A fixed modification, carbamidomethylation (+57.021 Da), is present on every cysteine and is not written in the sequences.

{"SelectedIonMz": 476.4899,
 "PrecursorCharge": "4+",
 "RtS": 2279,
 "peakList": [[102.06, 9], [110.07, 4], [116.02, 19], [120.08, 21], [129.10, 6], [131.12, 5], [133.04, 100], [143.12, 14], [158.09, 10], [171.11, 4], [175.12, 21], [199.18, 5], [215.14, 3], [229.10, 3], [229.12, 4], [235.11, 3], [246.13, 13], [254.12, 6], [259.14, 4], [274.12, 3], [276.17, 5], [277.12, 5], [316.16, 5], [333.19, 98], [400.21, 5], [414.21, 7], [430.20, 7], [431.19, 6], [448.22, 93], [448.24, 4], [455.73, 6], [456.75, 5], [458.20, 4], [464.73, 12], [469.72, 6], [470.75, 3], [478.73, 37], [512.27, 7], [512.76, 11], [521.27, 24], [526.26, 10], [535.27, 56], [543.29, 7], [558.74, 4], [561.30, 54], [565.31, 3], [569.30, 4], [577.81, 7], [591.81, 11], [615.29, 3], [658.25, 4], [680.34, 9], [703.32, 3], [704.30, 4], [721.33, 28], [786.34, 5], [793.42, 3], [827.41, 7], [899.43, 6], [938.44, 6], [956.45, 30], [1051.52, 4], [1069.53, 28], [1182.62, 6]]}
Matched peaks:
| m/z | ion |
|---|---|
| 175.12 | y1 |
| 276.17 | y2 |
| 333.19 | y3 |
| 448.22 | y4 |
| 561.30 | y5 |
| 721.33 | y6 |
| 171.11 | b2 |
| 565.31 | b5 |
| 680.34 | b6 |
| 827.41 | b7 |
| 414.21 | b7++ |
| 956.45 | b8 |
| 478.73 | b8++ |
| 1069.53 | b9 |
| 535.27 | b9++ |
| 1182.62 | b10 |
| 591.81 | b10++ |
| 158.09 | y1-NH3 |
| 259.14 | y2-NH3 |
| 316.16 | y3-NH3 |
| 430.20 | y4-H2O |
| 431.19 | y4-NH3 |
| 543.29 | y5-H2O |
| 703.32 | y6-H2O |
| 704.30 | y6-NH3 |
| 938.44 | b8-H2O |
| 469.72 | b8-H2O++ |
| 1051.52 | b9-H2O |
| 526.26 | b9-H2O++ |
| 143.12 | a2 |
| 229.12 | LD internal |
| 246.13 | LC-CO internal |
| 274.12 | LC internal |
| 277.12 | FE internal |
| 102.06 | imm E |
| 110.07 | imm H |
| 120.08 | imm F |
| 133.04 | imm C(cam) |
Hits: {"GLKHEDFELLCLDGTR": "firm"}
Calculated mass: 1901.9305 Da
Mass error: -0.0 ppm
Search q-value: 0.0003
From protein: Inhibitor of carbonic anhydrase (Inhca, Q9DBD0)
Observed mass: 1901.930 Da

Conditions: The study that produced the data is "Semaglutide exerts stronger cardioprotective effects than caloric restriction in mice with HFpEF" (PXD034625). The sample derives from Mus musculus. Sample details: material: blood plasma. Peptides were generated by digestion with trypsin. The experiment used HCD for fragmentation.